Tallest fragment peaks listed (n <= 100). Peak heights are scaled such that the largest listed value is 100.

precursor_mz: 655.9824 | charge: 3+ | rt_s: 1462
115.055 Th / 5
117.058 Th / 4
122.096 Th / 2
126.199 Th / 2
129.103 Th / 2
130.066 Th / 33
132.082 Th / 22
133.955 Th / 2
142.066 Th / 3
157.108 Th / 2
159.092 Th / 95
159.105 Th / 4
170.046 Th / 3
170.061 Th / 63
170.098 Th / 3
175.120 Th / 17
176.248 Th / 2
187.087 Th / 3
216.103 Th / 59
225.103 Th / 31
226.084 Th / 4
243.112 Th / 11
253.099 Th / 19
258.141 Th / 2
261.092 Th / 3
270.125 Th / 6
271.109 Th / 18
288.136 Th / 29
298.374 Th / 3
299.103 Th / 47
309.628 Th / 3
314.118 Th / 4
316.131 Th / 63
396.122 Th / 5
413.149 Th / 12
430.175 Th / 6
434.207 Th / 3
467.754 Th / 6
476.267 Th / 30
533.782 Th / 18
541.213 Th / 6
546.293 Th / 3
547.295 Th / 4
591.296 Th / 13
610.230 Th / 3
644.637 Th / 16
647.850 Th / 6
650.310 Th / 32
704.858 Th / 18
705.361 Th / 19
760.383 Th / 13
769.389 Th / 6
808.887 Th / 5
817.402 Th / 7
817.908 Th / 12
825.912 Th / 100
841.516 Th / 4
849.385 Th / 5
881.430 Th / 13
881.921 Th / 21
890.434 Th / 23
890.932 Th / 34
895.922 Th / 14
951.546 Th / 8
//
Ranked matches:
* WENQNIDDQHQNLRR [0.99]
Chemical formula: C81H124N30O28; Calculated monoisotopic mass: 1964.9201 Da; Explained intensity: 58%; Cleavages seen: 8 of 14; Source protein: Zinc finger protein 44 (ZNF44, P15621); Residues whose order the peaks leave open: N5-I6, Q9-R14
Assigned peaks:
  175.120 y1
  476.267 y7++
  533.782 y8++
  591.296 y9++
  704.858 y11++
  825.912 y13++
  890.434 y14++
  316.131 b2
  430.175 b3
  157.108 y1-H2O
  467.754 y7-NH3++
  760.383 y12-NH3++
  817.402 y13-NH3++
  881.430 y14-H2O++
  881.921 y14-NH3++
  413.149 b3-NH3
  541.213 b4-NH3
  288.136 a2
  650.310 parent-NH3+++
  243.112 internal NQ
  159.092 immonium W
  705.361 y11++ M+1
  817.908 y13-NH3++ M+1
  890.932 y14++ M+1

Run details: The origin of the sample is Homo sapiens. Enzyme used for proteolysis: trypsin. Spectra were acquired by HCD fragmentation.